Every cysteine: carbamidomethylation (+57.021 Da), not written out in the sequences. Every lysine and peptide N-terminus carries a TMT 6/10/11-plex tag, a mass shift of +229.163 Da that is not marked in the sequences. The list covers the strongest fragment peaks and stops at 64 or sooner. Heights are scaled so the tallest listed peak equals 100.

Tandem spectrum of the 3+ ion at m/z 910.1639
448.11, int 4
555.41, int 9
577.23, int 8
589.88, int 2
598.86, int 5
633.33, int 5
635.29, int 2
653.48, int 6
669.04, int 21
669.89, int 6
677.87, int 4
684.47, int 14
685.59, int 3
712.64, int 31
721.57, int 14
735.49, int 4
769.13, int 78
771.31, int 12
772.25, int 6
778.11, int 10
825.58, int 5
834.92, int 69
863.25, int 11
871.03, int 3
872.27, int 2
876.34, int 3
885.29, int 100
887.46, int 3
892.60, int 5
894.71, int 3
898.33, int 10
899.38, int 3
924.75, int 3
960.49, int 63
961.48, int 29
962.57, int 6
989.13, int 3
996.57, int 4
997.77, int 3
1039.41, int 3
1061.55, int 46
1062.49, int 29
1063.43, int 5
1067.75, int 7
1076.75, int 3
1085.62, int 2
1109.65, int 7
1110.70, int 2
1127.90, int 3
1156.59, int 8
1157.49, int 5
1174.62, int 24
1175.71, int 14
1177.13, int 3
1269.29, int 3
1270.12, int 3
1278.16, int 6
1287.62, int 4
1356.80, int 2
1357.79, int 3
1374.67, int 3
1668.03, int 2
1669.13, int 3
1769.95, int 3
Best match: LDIISPQLSSASLLTPQSAECLR
Estimated confidence: 0.99
Precursor error: +0.7 ppm; Explained intensity: 86%; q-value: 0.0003; Protein match: Thyroid receptor-interacting protein 11 (TRIP11, Q15643); Precursor neutral mass: 2727.470 Da; Residues the ladder does not order: L1-I4, P6-Q7, S9-A11, S18-A19, C21-R23
Identified fragments:
448.11, int 4 y(3)
555.41, int 9 b(8) 2+
577.23, int 8 y(4)
589.88, int 2 ?
598.86, int 5 ?
633.33, int 5 ?
635.29, int 2 y(11)-H2O 2+
653.48, int 6 ?
669.04, int 21 b(11)-H2O 2+
669.89, int 6 ?
677.87, int 4 b(11) 2+
684.47, int 14 b(4)
685.59, int 3 b(4) iso1
712.64, int 31 b(12)-H2O 2+
721.57, int 14 b(12) 2+
735.49, int 4 y(6)
769.13, int 78 b(13)-H2O 2+
771.31, int 12 b(5)
772.25, int 6 b(5) iso1
778.11, int 10 b(13) 2+
825.58, int 5 b(14)-H2O 2+
834.92, int 69 b(14) 2+
863.25, int 11 y(7)
871.03, int 3 ?
872.27, int 2 ?
876.34, int 3 ?
885.29, int 100 b(15) 2+
887.46, int 3 ?
892.60, int 5 ?
894.71, int 3 ?
898.33, int 10 ?
899.38, int 3 ?
924.75, int 3 ?
960.49, int 63 y(8)
961.48, int 29 y(8) iso1
962.57, int 6 ?
989.13, int 3 ?
996.57, int 4 b(7)
997.77, int 3 ?
1039.41, int 3 ?
1061.55, int 46 y(9)
1062.49, int 29 y(9) iso1
1063.43, int 5 ?
1067.75, int 7 b(19)-H2O 2+
1076.75, int 3 b(19) 2+
1085.62, int 2 ?
1109.65, int 7 b(8)
1110.70, int 2 b(8) iso1
1127.90, int 3 ?
1156.59, int 8 y(10)-H2O
1157.49, int 5 y(10)-H2O iso1
1174.62, int 24 y(10)
1175.71, int 14 y(10) iso1
1177.13, int 3 ?
1269.29, int 3 ?
1270.12, int 3 ?
1278.16, int 6 ?
1287.62, int 4 y(11)
1356.80, int 2 ?
1357.79, int 3 ?
1374.67, int 3 y(12)
1668.03, int 2 b(14)
1669.13, int 3 b(14) iso1
1769.95, int 3 ?

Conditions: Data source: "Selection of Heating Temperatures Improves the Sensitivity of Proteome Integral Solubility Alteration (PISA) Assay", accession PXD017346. The analysed material came from Homo sapiens. Recorded for this sample: material: cell line lysate. Proteolysis was carried out with trypsin. Spectra were acquired by CID fragmentation; the instrument was Orbitrap Fusion. Fragment masses are of low resolution, good to about 0.5 m/z.